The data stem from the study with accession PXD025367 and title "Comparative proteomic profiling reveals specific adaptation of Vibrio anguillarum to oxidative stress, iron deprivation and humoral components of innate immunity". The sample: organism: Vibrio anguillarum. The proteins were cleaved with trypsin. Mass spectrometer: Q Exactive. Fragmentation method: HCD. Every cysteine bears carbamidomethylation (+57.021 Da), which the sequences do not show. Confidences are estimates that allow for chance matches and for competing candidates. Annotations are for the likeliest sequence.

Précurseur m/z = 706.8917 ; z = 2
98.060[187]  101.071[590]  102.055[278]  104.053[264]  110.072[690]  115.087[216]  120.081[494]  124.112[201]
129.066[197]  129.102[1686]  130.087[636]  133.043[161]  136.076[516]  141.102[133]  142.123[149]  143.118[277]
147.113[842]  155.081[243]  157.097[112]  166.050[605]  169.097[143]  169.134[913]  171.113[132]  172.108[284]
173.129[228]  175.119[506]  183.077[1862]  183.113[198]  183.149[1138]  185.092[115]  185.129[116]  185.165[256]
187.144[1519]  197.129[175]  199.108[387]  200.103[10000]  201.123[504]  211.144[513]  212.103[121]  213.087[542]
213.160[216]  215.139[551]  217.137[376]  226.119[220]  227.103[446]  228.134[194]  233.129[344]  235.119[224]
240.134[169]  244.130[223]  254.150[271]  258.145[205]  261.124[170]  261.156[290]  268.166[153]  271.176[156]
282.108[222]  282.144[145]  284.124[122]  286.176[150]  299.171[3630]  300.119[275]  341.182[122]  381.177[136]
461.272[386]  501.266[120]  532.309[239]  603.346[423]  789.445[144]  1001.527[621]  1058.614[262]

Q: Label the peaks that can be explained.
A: 101.07 imm. Q; 129.10 y(1)-H2O; 130.09 y(1)-NH3; 143.12 internal VA-CO; 147.11 y(1); 171.11 internal VA; 172.11 a(2); 173.13 internal SL-CO; 183.08 b(2)-NH3; 183.11 internal SL-H2O; 183.15 internal LP-CO; 185.09 internal PD-CO; 185.17 internal VL-CO; 200.10 b(2); 201.12 internal SL; 211.14 internal LP; 213.09 internal PD; 213.16 internal VL; 228.13 internal QV; 240.13 internal SVA-H2O; 244.13 y(2)-NH3; 258.15 internal SVA; 261.16 y(2); 271.18 a(3); 282.11 internal PDS-H2O; 282.14 b(3)-NH3; 299.17 b(3); 300.12 internal PDS; 461.27 y(4); 501.27 y(10)^2+; 532.31 y(5); 603.35 y(6); 789.45 y(8); 1001.53 y(10)

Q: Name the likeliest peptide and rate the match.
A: AQVLPDSVAASLNK [secure, 99%]